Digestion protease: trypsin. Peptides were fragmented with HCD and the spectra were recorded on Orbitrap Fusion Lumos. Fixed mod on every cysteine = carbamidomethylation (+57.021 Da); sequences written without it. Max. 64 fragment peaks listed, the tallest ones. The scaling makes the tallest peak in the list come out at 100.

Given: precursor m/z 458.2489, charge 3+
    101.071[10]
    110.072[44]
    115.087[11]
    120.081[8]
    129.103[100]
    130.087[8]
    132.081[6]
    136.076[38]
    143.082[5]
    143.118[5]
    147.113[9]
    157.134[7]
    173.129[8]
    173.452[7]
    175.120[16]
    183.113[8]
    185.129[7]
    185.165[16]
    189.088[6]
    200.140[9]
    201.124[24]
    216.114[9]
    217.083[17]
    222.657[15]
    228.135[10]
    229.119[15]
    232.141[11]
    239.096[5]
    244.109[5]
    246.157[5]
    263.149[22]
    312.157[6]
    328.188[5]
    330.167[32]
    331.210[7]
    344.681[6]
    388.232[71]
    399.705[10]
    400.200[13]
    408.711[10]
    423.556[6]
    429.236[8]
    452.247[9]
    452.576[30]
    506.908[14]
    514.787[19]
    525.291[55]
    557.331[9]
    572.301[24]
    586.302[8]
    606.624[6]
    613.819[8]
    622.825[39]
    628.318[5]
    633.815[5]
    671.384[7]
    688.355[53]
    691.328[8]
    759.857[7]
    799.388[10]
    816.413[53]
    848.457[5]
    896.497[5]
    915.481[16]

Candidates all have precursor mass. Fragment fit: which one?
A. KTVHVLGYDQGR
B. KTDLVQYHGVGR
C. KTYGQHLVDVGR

B, i.e. KTDLVQYHGVGR.

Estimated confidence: firm, 99%
Matched peaks: 388.232 [y4] | 525.291 [y5] | 816.413 [y7] | 688.355 [y6] | 110.072 [immonium H] | 622.825 [y11++] | 136.076 [immonium Y] | 330.167 [int. TDL] | 452.576 [precursor-NH3+++] | 572.301 [y10++] | 201.124 [int. DL-CO] | 263.149 [y5++] | 514.787 [y9++] | 217.083 [int. TD] | 175.120 [y1] | 915.481 [y8] | 229.119 [int. DL] | 400.200 [y7-NH3++] | 232.141 [y2] | 799.388 [y7-NH3] | 101.071 [immonium Q] | 408.711 [y7++] | 228.135 [int. VQ] | 200.140 [int. VQ-CO] | 452.247 [precursor-H2O+++] | 557.331 [b5] | 613.819 [y11-H2O++] | 429.236 [int. TDLV] | 331.210 [y3] | 189.088 [int. TD-CO] | 344.681 [y6++] | 312.157 [int. TDL-H2O] | 328.188 [int. DLV] | 848.457 [b7]